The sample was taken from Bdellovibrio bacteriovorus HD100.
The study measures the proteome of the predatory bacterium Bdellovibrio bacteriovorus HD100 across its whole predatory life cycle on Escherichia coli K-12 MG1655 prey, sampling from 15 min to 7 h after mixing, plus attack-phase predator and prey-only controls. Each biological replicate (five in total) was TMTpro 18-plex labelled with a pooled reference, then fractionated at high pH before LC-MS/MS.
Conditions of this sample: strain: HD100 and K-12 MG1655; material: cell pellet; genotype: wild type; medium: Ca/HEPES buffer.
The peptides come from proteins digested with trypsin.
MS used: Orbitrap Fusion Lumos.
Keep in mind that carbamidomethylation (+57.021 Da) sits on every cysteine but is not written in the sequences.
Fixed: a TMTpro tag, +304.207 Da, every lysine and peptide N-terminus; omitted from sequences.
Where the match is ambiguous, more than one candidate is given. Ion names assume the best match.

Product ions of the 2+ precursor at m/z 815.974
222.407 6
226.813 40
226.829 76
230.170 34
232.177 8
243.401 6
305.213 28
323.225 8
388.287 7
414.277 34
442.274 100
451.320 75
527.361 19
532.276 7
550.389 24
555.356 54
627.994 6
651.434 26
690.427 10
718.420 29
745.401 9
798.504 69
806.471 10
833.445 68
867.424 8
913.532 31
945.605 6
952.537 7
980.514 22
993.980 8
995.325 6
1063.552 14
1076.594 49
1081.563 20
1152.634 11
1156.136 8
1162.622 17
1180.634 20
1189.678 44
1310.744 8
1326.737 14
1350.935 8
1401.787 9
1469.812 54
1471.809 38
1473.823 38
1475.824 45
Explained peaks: {"305.213": "intact tag", "414.277": "a1", "442.274": "b1", "451.320": "y1", "527.361": "a2", "532.276": "b6-H2O 2+", "550.389": "y2", "555.356": "b2", "651.434": "y3", "690.427": "a3", "718.420": "b3", "798.504": "y4", "833.445": "b4", "913.532": "y5", "980.514": "b5", "1063.552": "b6-H2O", "1076.594": "y6", "1081.563": "b6", "1152.634": "a7", "1162.622": "b7-H2O", "1180.634": "b7", "1189.678": "y7"}
ID: HLYDFTVK (0.99)
PTMs: only the fixed ones
Calculated monoisotopic mass: 1629.9376 Da
Share of listed intensity explained: 62%
Backbone bonds with an ion: 7 of 7
Protein: Glutathione peroxidase (B9G79_15750, A0A1Z3NBU9)
Location: 4-11
Protein's organism: Bdellovibrio bacteriovorus
Observed mass: 1629.933 Da